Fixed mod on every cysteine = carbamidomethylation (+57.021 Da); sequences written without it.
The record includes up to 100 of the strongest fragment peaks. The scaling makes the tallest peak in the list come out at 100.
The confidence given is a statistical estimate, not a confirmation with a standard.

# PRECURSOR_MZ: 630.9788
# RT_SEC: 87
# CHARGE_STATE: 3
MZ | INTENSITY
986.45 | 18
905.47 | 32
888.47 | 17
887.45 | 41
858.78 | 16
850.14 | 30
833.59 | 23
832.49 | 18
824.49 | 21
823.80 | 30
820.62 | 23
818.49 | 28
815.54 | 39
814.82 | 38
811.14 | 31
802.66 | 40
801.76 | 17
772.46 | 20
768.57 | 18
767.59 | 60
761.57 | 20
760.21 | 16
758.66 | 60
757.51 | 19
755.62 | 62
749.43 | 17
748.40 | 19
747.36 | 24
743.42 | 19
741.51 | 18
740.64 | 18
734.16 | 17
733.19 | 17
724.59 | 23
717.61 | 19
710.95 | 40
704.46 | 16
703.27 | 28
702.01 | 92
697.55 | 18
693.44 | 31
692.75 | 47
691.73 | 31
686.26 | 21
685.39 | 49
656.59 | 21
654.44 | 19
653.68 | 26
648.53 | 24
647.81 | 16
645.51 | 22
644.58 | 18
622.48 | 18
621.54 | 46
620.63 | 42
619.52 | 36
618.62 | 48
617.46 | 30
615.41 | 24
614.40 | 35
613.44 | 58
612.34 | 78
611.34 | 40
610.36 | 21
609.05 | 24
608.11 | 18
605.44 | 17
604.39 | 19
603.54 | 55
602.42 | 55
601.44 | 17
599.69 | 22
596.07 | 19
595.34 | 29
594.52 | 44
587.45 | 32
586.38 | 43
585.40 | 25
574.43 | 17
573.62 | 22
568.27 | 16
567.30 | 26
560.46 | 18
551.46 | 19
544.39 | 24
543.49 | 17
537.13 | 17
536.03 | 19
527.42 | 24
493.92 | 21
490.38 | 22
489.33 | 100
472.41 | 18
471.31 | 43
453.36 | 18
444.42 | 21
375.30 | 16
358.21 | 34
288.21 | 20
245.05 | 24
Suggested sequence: N(deam)ELLDVSDVSDTINSIR
Probability: 95%
Modified residues: deamidation on N1
Molecular formula: C78H131N21O33
Calculated mass: 1889.9218 Da
Precursor neutral mass: 1889.915 Da
Explained peaks: b2+ (245.05) | y2+ (288.21) | b3+ (358.21) | y3+ (375.30) | b8++ or y8-H2O++ (444.42) | y8++ or b4-H2O+ (453.36) | b4+ (471.31) | b4+ isotope (472.41) | y4+ (489.33) | y4+ isotope (490.38) | b9++ or y9-H2O++ (493.92) | y10++ (560.46) | y5-NH3+ (585.40) | b5+ (586.38) | y5+ (602.42) | b12++ (645.51) | y12++ (653.68) | b6+ (685.39) | b6+ isotope (686.26) | b13++ (702.01) | y13++ (710.95) | y14++ (767.59) | b7+ (772.46) | b15++ (802.66) | y7+ (818.49) | y15++ (823.80) | b8+ (887.45) | y8+ (905.47) | b9+ (986.45)

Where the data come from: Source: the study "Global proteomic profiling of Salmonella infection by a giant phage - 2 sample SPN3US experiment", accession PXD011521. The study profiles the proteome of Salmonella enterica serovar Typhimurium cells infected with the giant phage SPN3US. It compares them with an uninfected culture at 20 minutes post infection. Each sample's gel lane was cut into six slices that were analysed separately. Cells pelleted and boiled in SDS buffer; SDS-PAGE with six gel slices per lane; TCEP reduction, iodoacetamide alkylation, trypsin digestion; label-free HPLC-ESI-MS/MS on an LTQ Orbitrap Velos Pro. The proteins were cleaved with trypsin. Acquisition was done on LTQ Orbitrap Velos. MS2 resolution: low (0.5 m/z tolerance).